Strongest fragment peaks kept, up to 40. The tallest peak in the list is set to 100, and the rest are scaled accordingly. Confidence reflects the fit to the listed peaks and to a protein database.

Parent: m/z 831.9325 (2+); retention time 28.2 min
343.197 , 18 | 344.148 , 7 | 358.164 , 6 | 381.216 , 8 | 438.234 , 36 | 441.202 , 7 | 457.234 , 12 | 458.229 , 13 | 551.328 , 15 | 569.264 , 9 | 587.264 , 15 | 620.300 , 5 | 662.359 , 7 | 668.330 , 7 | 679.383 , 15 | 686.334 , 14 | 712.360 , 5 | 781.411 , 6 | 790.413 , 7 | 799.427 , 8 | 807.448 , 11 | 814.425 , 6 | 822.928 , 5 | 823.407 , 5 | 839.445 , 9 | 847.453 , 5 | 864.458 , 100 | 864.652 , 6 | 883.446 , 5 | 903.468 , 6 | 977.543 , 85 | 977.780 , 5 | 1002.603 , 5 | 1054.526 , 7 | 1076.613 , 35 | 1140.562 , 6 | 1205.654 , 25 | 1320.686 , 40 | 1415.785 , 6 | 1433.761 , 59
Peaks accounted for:
864.458 y8
977.543 y9
1433.761 y13
1320.686 y12
438.234 y4
1076.613 y10
1205.654 y11
343.197 b3
551.328 y5
679.383 y6
587.264 b5
686.334 b6
458.229 b4
807.448 y7
569.264 b5-H2O
799.427 b7
381.216 y3
344.148 internal DEV
790.413 y7-NH3
668.330 b6-H2O
662.359 y6-NH3
441.202 b4-NH3
358.164 internal LDE
781.411 y14^2+
822.928 parent-H2O^2+
Assignment: TQLDEVLGQQIGFSK
How sure: 90%
Could also be: -
Mods: none
Molecular formula: C73H119N19O25
Error: -7.2 ppm
Share of listed intensity explained: 86%
Bond coverage: 12 of 14
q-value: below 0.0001
Measured neutral mass: 1661.850 Da

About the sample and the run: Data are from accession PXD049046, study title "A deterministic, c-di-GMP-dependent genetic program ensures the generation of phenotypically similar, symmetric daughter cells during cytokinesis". The sample under study is from Myxococcus xanthus. The sample: material: cells; treatment: biotin 100 µM and cephalexin 35 µg/ml; time: 4 h; medium: 1% CTT liquid medium; extract: streptavidin enrichment of biotinylated proteins, on-bead tryptic digest. Proteolytic enzyme: trypsin. MS instrument: Orbitrap Exploris 480 | fragmentation: HCD.